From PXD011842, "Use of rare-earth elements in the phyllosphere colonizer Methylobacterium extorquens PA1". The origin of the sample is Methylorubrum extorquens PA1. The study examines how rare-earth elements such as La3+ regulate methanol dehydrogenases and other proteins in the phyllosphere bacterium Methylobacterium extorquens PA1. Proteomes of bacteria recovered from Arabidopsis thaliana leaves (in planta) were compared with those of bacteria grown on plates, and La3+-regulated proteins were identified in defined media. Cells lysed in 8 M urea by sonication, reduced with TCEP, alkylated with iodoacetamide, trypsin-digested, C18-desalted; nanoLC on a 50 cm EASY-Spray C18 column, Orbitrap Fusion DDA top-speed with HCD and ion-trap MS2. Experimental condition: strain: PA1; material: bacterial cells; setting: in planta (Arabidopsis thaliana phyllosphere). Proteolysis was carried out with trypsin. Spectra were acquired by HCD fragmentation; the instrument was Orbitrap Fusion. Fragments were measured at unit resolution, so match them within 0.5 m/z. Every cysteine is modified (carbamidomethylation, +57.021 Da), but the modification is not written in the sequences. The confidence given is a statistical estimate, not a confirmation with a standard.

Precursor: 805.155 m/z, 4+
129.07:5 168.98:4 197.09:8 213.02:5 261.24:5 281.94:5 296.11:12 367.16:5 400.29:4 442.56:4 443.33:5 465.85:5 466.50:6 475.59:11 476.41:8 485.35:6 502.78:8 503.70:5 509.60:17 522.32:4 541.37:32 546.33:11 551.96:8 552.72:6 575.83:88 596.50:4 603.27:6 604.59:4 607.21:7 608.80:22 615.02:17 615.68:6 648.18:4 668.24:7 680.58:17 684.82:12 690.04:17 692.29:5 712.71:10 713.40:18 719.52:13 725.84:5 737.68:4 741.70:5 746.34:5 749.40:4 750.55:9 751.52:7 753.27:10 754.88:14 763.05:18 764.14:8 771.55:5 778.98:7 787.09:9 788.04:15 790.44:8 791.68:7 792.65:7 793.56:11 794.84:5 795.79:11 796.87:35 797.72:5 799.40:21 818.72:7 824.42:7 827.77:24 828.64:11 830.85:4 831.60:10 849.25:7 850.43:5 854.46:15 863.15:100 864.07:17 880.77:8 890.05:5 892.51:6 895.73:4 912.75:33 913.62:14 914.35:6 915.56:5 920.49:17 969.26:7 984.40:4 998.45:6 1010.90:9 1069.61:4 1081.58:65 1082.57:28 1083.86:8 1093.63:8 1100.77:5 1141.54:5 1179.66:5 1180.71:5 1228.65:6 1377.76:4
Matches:
* M(+15.99)KETAESHLGQPVTQAVITVPAYFNDAQR, 98%
Modified residues: oxidation on M1
Molecular formula: C140H221N39O46S
Calculated mass: 3216.5874 Da
Bond coverage: 11 of 28
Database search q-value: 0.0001
Protein: Chaperone protein DnaK (dnaK, A9W6R7)
Observed mass: 3216.591 Da
Order not fixed by the main ion series: M1-S7, H8-Q11, P12-V13, I18-V20, A22-Y23, N25-R29
Marked peaks: y5 = 603.27, y6 = 750.55, y8 = 984.40, y9 = 1081.58, y9^2 = 541.37, b7 = 793.56, b11 = 1228.65, b11^2 = 615.02, b13^2 = 712.71, b14^3 = 509.60, b15^2 = 827.77, b15^3 = 551.96, b16^2 = 863.15, b16^3 = 575.83, b17^2 = 912.75, b17^3 = 608.80, y9+i = 1082.57